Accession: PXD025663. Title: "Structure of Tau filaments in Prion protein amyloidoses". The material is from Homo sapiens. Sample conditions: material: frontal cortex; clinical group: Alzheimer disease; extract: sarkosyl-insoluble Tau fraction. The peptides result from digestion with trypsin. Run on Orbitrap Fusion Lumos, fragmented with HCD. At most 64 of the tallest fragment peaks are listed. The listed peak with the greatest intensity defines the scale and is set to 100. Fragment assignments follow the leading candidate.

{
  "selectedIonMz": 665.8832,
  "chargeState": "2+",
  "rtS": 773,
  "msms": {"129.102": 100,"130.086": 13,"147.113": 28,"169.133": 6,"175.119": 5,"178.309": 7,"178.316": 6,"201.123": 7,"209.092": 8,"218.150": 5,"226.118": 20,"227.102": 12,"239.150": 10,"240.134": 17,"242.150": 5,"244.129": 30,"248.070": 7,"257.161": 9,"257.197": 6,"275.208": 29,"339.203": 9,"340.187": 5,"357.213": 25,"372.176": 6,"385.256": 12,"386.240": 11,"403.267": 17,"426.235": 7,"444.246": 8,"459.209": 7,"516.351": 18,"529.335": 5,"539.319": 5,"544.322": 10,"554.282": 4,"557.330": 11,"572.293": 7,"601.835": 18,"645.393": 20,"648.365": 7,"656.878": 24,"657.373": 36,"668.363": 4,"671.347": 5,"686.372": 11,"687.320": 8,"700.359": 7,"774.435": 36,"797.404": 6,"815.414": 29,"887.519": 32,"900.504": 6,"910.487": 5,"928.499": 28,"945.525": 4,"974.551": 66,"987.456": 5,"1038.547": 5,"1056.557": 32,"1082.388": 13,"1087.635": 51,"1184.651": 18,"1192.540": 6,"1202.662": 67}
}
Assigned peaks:
147.11,y(1) +K
275.21,y(2) +K
403.27,y(3) +Q
516.35,y(4) +I
645.39,y(5) +E
774.44,y(6) +E
887.52,y(7) +L
974.55,y(8) +S
1087.64,y(9) +L
544.32,y(9) 2+
1202.66,y(10) +D
601.84,y(10) 2+
244.13,b(2) +KD
357.21,b(3) +L
444.25,b(4) +S
557.33,b(5) +L
686.37,b(6) +E
815.41,b(7) +E
928.50,b(8) +I
1056.56,b(9) +Q
1184.65,b(10) +K
129.10,y(1)-H2O
130.09,y(1)-NH3
257.20,y(2)-H2O
385.26,y(3)-H2O
386.24,y(3)-NH3
226.12,b(2)-H2O
227.10,b(2)-NH3
339.20,b(3)-H2O
340.19,b(3)-NH3
426.24,b(4)-H2O
539.32,b(5)-H2O
668.36,b(6)-H2O
797.40,b(7)-H2O
910.49,b(8)-H2O
1038.55,b(9)-H2O
529.34,a(5)
900.50,a(8)
656.88,p-H2O 2+
657.37,p-NH3 2+
201.12,internal-LS
242.15,internal-IQ
257.16,internal-QK
372.18,internal-LEE
459.21,internal-SLEE
Candidate: KDLSLEEIQKK (confident, 99%)
Error: +1.1 ppm; Backbone bonds with an ion: 10 of 10; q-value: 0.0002; Order not fixed by the main ion series: none